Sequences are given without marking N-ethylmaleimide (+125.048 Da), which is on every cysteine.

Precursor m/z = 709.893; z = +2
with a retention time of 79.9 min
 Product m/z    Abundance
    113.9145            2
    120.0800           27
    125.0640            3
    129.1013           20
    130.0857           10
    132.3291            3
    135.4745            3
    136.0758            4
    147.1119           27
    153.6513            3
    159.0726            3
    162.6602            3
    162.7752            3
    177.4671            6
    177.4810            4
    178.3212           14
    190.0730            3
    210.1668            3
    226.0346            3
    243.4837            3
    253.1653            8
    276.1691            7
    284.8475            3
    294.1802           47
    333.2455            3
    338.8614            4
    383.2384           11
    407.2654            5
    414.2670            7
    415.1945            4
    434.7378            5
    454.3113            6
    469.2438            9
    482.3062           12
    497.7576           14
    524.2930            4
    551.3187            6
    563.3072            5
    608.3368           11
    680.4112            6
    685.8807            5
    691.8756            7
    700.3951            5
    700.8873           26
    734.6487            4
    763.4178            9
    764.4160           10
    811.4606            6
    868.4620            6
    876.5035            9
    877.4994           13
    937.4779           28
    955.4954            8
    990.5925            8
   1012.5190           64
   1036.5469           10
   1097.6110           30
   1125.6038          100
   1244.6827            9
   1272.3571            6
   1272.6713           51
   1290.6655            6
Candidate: (+42.01)-ALRVPTMGSGLFK (near certain)
Theoretical neutral mass: 1417.7752 Da | Intensity explained: 75% | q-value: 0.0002 | Order not fixed by the main ion series: A1-R3, P5-T6
Assignments: F immonium 120.0800, y1-H2O 129.1013, y1-NH3 130.0857, y1 147.1119, y2-H2O 276.1691, y2 294.1802, b3 383.2384, y3 407.2654, b8++ 434.7378, a4 454.3113, y9++ 469.2438, b4 482.3062, b10-H2O++ 497.7576, y5 551.3187, b11++ 563.3072, y6 608.3368, b6 680.4112, p-H2O++ 700.8873, b8 868.4620, y9 937.4779, b9 955.4954, b10 1012.5190, y10 1036.5469, a11 1097.6110, b11 1125.6038, a12 1244.6827, b12 1272.6713

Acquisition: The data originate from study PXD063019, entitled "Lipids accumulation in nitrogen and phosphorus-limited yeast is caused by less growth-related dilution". Organisms in this study: Yarrowia lipolytica and Rhodotorula toruloides. Sample conditions: strain: IFO0880; material: cells; method: label-free data-dependent acquisition, Orbitrap Fusion Lumos. enzyme=trypsin. Fragmentation type: HCD.